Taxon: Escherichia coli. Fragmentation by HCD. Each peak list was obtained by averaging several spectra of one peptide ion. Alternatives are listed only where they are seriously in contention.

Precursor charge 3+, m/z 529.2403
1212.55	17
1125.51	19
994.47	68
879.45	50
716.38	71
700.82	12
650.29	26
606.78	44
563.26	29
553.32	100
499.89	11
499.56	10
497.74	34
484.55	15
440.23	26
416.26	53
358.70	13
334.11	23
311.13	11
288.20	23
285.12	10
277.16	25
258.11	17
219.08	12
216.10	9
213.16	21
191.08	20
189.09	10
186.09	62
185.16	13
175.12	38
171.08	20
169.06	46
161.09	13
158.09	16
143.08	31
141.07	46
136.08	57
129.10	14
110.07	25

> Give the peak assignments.
y1 +R at 175.12, y2 +L at 288.20, y3 +Q at 416.26, y4 +H at 553.32, y4 2+ at 277.16, y5 +Y at 716.38, y5 2+ at 358.70, y6 +Y at 879.45, y6 2+ at 440.23, y7 +D at 994.47, y7 2+ at 497.74, y8 +M at 1125.51, y8 2+ at 563.26, y9 +S at 1212.55, y9 2+ at 606.78, y10 2+ +S at 650.29, y11 2+ +T at 700.82, b2 +AN at 186.09, b2-NH3 at 169.06, a2 at 158.09, TS-CO internal at 161.09, TS-H2O internal at 171.08, TS internal at 189.09, SM-CO internal at 191.08, NT internal at 216.10, SM internal at 219.08, SMD internal at 334.11, H immonium at 110.07, Y immonium at 136.08

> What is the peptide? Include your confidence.
ANTSSMDYYHQLR 0.99

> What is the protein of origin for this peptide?
Bifunctional aspartokinase/homoserine dehydrogenase 1 (thrA, P00561), residues 581 to 593.

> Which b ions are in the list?
b2.